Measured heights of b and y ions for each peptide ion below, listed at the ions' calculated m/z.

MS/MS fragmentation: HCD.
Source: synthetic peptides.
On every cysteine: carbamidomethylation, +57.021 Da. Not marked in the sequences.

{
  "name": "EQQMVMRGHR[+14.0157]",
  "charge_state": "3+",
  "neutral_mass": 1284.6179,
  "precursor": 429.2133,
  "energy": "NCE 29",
  "mz_array": [189.135, 258.108, 270.162, 326.194, 335.682, 383.215, 385.216, 450.736, 514.766, 578.795],
  "intensity_array": [0.22, 0.03, 0.08, 0.01, 0.45, 0.06, 0.67, 0.77, 1.00, 0.06],
  "label": ["y1", "b2", "y4^2", "y2", "y5^2", "y3", "y6^2", "y7^2", "y8^2", "y9^2"]
}

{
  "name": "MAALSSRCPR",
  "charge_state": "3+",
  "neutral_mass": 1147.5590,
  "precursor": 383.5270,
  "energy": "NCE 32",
  "mz_array": [175.119, 203.085, 272.172, 274.122, 338.171, 381.687, 432.202, 438.229, 473.748, 509.267, 675.336, 762.368],
  "intensity_array": [0.05, 0.07, 0.05, 0.02, 0.02, 0.08, 0.05, 0.12, 0.60, 1.00, 0.01, 0.01],
  "label": ["y1", "b2", "y2", "b3", "y5^2", "y6^2", "y3", "y7^2", "y8^2", "y9^2", "y5", "y6"]
}

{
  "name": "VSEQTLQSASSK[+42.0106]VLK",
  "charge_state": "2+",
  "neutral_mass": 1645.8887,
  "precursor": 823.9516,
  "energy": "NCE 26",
  "mz_array": [147.113, 187.108, 260.197, 316.150, 359.265, 444.209, 529.371, 545.257, 616.403, 658.341, 666.380, 703.435, 730.901, 774.472, 786.399, 861.504, 873.431, 944.468, 989.563, 1102.647, 1203.694, 1331.753, 1460.796, 1547.828],
  "intensity_array": [0.10, 0.06, 0.14, 0.05, 0.11, 0.12, 0.05, 0.14, 0.10, 0.18, 0.08, 0.29, 0.06, 0.34, 0.11, 0.98, 0.04, 0.02, 1.00, 0.58, 0.51, 0.10, 0.01, 0.02],
  "label": ["y1", "b2", "y2", "b3", "y3", "b4", "y4", "b5", "y5", "b6", "y12^2", "y6", "y13^2", "y7", "b7", "y8", "b8", "b9", "y9", "y10", "y11", "y12", "y13", "y14"]
}

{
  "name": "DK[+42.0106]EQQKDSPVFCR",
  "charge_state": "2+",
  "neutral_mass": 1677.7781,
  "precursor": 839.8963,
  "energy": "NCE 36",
  "mz_array": [175.119, 286.140, 335.150, 415.182, 482.218, 543.241, 581.286, 671.299, 678.339, 697.330, 765.371, 782.383, 880.398, 914.421, 1001.453, 1008.493, 1136.552, 1264.610, 1393.653],
  "intensity_array": [0.19, 0.47, 0.13, 0.37, 0.20, 0.06, 0.02, 0.03, 0.38, 0.02, 1.00, 0.07, 0.59, 0.03, 0.02, 0.39, 0.24, 0.17, 0.12],
  "label": ["y1", "b2", "y2", "b3", "y3", "b4", "y4", "b5", "y5", "y11^2", "y6", "y12^2", "y7", "b7", "b8", "y8", "y9", "y10", "y11"]
}

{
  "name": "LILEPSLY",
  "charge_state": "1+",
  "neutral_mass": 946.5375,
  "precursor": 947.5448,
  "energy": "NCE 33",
  "mz_array": [182.081, 227.175, 295.165, 340.259, 382.197, 469.302, 479.250, 608.293, 653.387, 766.471],
  "intensity_array": [0.05, 0.52, 0.29, 0.24, 0.08, 0.12, 1.00, 0.04, 0.05, 0.01],
  "label": ["y1", "b2", "y2", "b3", "y3", "b4", "y4", "y5", "b6", "b7"]
}

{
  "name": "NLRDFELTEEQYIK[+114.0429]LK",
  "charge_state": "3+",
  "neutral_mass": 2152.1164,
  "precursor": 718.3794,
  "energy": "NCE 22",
  "mz_array": [147.113, 228.134, 260.197, 388.190, 444.732, 453.774, 495.256, 502.335, 518.295, 559.777, 582.817, 615.419, 624.299, 633.340, 646.331, 688.328, 689.882, 769.860, 775.373, 778.482, 826.402, 888.457, 906.541, 947.471, 989.505, 1004.013, 1035.583, 1118.548, 1164.626, 1247.590, 1265.674, 1375.649],
  "intensity_array": [0.29, 0.04, 0.30, 0.10, 0.08, 0.05, 0.28, 0.55, 0.14, 0.25, 0.09, 0.75, 0.49, 0.40, 0.06, 0.62, 0.11, 0.53, 0.44, 1.00, 0.12, 0.67, 0.72, 0.29, 0.45, 0.22, 0.46, 0.46, 0.23, 0.25, 0.10, 0.12],
  "label": ["y1", "b2", "y2", "b6^2", "b7^2", "y6^2", "b8^2", "y3", "y7^2", "b9^2", "y8^2", "y4", "b10^2", "y9^2", "b5", "b11^2", "y10^2", "b12^2", "b6", "y5", "b13^2", "b7", "y6", "b14^2", "b8", "b15^2", "y7", "b9", "y8", "b10", "y9", "b11"]
}

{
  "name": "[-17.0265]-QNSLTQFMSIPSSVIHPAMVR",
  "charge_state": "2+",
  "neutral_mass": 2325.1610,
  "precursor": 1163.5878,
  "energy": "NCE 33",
  "mz_array": [175.119, 274.187, 313.114, 405.228, 426.198, 476.265, 527.246, 573.318, 597.327, 655.305, 710.377, 802.373, 823.461, 922.529, 933.413, 1009.561, 1096.593, 1193.646, 1306.730, 1393.762, 1524.802],
  "intensity_array": [0.12, 0.02, 0.15, 0.04, 0.31, 0.04, 0.45, 0.54, 0.06, 0.19, 0.21, 0.51, 0.08, 0.03, 0.04, 0.03, 0.03, 1.00, 0.11, 0.17, 0.08],
  "label": ["y1", "y2", "b3", "y3", "b4", "y4", "b5", "y5", "y11^2", "b6", "y6", "b7", "y7", "y8", "b8", "y9", "y10", "y11", "y12", "y13", "y14"]
}

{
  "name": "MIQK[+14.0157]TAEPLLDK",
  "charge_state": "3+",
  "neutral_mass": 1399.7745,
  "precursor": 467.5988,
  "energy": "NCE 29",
  "mz_array": [147.113, 245.132, 262.140, 293.184, 308.678, 344.197, 373.190, 375.224, 408.718, 488.308, 514.803, 515.301, 570.328, 578.832, 585.361, 616.349, 635.374, 687.386, 714.403, 785.440, 816.428, 886.488, 1026.565, 1028.599],
  "intensity_array": [0.21, 0.16, 0.39, 0.41, 0.01, 0.01, 0.02, 0.31, 0.05, 0.16, 0.14, 0.06, 0.63, 0.89, 0.83, 0.07, 1.00, 0.17, 0.05, 0.07, 0.24, 0.14, 0.01, 0.04],
  "label": ["y1", "b2", "y2", "y5^2", "b5^2", "b6^2", "b3", "y3", "b7^2", "y4", "y9^2", "b4", "b10^2", "y10^2", "y5", "b5", "y11^2", "b6", "y6", "y7", "b7", "y8", "b9", "y9"]
}

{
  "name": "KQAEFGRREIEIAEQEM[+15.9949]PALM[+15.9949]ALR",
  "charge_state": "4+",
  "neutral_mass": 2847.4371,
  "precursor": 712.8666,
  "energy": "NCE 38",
  "mz_array": [175.119, 253.641, 257.161, 288.203, 310.183, 359.240, 394.228, 448.905, 457.241, 467.746, 487.270, 506.276, 510.279, 551.791, 553.293, 595.980, 619.360, 638.994, 672.855, 690.397, 729.397, 764.915, 787.449, 817.432, 829.436, 893.466, 934.485, 957.987, 1031.505],
  "intensity_array": [0.55, 0.02, 0.03, 0.08, 0.03, 0.17, 0.27, 0.03, 0.03, 0.03, 0.05, 0.17, 0.03, 0.08, 0.14, 0.09, 0.28, 0.03, 0.41, 0.20, 0.16, 0.27, 0.77, 0.03, 1.00, 0.47, 0.05, 0.56, 0.05],
  "label": ["y1", "y4^2", "b2", "y2", "y5^2", "y3", "y7^2", "b11^3", "b4", "y8^2", "b8^2", "y4", "b13^3", "b9^2", "b14^3", "b15^3", "y5", "b16^3", "b11^2", "y6", "b12^2", "b13^2", "y7", "b7", "b14^2", "b15^2", "y8", "b16^2", "b17^2"]
}

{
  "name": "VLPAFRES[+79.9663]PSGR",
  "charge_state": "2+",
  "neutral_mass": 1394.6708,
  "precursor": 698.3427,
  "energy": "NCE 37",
  "mz_array": [175.119, 213.160, 232.140, 310.213, 416.225, 592.266, 684.419, 813.462, 1183.526],
  "intensity_array": [0.31, 0.15, 0.10, 0.03, 1.00, 0.35, 0.06, 0.07, 0.11],
  "label": ["y1", "b2", "y2", "b3", "y4", "y10^2", "b6", "b7", "y10"]
}

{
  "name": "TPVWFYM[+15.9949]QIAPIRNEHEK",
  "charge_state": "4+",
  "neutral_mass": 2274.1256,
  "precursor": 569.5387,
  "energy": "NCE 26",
  "mz_array": [147.113, 199.108, 276.155, 298.176, 341.517, 365.196, 413.214, 484.255, 494.589, 511.773, 547.291, 548.944, 597.966, 603.833, 631.324, 659.993, 667.862, 693.016, 741.380, 794.387, 822.912, 896.446, 941.423, 1022.538, 1069.481],
  "intensity_array": [0.04, 0.03, 0.02, 0.04, 0.02, 0.01, 0.01, 0.06, 0.11, 0.32, 1.00, 0.05, 0.02, 0.50, 0.26, 0.02, 0.59, 0.01, 0.19, 0.27, 0.03, 0.01, 0.08, 0.03, 0.11],
  "label": ["y1", "b2", "y2", "b3", "y8^3", "y9^3", "y3", "b4", "y12^3", "y8^2", "y9^2", "y13^3", "y14^3", "y10^2", "b5", "y15^3", "y11^2", "y16^3", "y12^2", "b6", "y13^2", "y14^2", "b7", "y8", "b8"]
}

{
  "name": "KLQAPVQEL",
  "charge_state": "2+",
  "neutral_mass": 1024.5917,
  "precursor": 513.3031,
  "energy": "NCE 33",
  "mz_array": [132.102, 242.186, 261.145, 269.671, 319.205, 370.245, 383.235, 389.203, 441.282, 447.756, 538.335, 585.324, 637.403, 656.361, 765.462, 894.504],
  "intensity_array": [0.54, 0.04, 0.07, 0.18, 0.05, 0.22, 0.01, 0.06, 0.71, 0.04, 0.22, 0.10, 1.00, 0.05, 0.46, 0.21],
  "label": ["y1", "b2", "y2", "b5^2", "b6^2", "b3", "b7^2", "y3", "b4", "b8^2", "b5", "y5", "b6", "y6", "b7", "b8"]
}

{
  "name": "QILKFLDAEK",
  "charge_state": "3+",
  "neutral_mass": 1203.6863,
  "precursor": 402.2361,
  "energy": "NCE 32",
  "mz_array": [147.113, 242.150, 276.155, 288.155, 347.193, 355.234, 361.690, 372.244, 425.737, 462.219, 482.279, 529.798, 575.304, 722.372, 850.467, 963.551],
  "intensity_array": [0.49, 0.03, 0.26, 0.02, 0.61, 0.02, 0.01, 0.01, 0.22, 1.00, 0.06, 0.03, 0.48, 0.58, 0.10, 0.01],
  "label": ["y1", "b2", "y2", "y5^2", "y3", "b3", "y6^2", "b6^2", "y7^2", "y4", "y8^2", "b9^2", "y5", "y6", "y7", "y8"]
}